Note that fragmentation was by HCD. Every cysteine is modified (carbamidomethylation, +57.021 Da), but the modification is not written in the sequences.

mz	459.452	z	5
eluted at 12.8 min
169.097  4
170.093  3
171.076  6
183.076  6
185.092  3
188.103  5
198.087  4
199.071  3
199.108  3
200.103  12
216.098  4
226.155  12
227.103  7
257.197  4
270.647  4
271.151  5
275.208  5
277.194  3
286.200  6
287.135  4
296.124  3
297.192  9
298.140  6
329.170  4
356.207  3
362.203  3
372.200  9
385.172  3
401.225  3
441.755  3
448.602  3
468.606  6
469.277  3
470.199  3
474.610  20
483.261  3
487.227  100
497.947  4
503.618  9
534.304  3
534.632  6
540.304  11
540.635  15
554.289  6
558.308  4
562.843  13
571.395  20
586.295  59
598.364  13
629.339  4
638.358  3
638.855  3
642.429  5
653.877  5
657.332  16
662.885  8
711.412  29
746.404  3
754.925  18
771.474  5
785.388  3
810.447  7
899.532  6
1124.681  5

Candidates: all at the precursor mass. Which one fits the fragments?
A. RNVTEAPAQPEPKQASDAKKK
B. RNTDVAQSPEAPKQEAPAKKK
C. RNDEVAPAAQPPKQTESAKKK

Best fit: B

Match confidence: 99%
Explained peaks: int(AP) = 169.097, int(SP) = 185.092, int(NT-CO) = 188.103, int(NT-H2O) = 198.087, int(PE-CO) = 199.108, int(AQ) = 200.103, int(NT) = 216.098, int(PK) = 226.155, int(PE) = 227.103, y2-H2O+ = 257.197, b2+ = 271.151, y2+ = 275.208, y5++ = 286.200, int(AQS) = 287.135, int(APK) = 297.192, int(PEA) = 298.140, b6++ = 329.170, b3+ = 372.200, int(SPEA) = 385.172, y8-NH3++ = 441.755, b4-NH3+ = 470.199, y13+++ = 474.610, int(PKQE) = 483.261, b4+ = 487.227, y14+++ = 503.618, y10++ = 562.843, y5+ = 571.395, b5+ = 586.295, y11++ = 598.364, a6+ = 629.339, y6+ = 642.429, y12-H2O++ = 653.877, b6+ = 657.332, y12++ = 662.885, y13++ = 711.412, y14++ = 754.925, y7+ = 771.474, b7+ = 785.388, y15-NH3++ = 810.447, y8+ = 899.532, y10+ = 1124.681